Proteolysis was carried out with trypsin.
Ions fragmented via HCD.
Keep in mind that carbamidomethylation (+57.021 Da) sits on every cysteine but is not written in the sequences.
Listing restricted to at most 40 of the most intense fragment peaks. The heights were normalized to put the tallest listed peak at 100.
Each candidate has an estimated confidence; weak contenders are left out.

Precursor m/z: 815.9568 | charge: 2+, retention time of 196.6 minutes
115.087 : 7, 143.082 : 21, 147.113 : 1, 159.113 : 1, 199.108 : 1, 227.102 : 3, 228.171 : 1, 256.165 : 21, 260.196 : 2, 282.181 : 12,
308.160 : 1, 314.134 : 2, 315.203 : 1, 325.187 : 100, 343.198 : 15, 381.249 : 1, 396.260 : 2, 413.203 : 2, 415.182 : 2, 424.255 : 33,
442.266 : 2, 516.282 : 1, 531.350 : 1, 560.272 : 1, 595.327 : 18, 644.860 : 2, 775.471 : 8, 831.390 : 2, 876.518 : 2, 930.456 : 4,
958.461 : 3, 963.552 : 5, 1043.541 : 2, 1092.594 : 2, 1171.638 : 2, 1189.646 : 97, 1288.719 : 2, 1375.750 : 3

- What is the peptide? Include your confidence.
  #1 (carb)-VLSVPESTPFTAVLK	firm, 99%

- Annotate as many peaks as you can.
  {"b3-H2O": 325.187, "y11": 1189.646, "b4-H2O": 424.255, "b2": 256.165, "b1": 143.082, "y11²⁺": 595.327, "b3": 343.198, "y7": 775.471, "a1": 115.087, "y9": 963.552, "int(PE)": 227.102, "y13": 1375.750, "y12²⁺": 644.860, "y11-H2O": 1171.638, "y10": 1092.594, "y8": 876.518, "y12": 1288.719, "b4": 442.266, "int(PES)": 314.134, "int(PEST)": 415.182, "int(SVPE)": 413.203, "y2": 260.196, "int(TP)": 199.108, "int(PFTAV)": 516.282, "y5": 531.350, "y1": 147.113, "a2": 228.171, "a3": 315.203}

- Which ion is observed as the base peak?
  The peak at m/z 325.187 comes from b3-H2O, that is, the first 3 residues (VLS), charge 1+ after loss of water.

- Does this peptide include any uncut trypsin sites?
  The peptide contains none.

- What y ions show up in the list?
  y1, y2, y5, y7, y8, y9, y10, y11, y12 and y13.

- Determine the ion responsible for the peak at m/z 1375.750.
  Assignment for m/z 1375.750: y13, i.e. the last 13 residues (SVPESTPFTAVLK), charge 1+.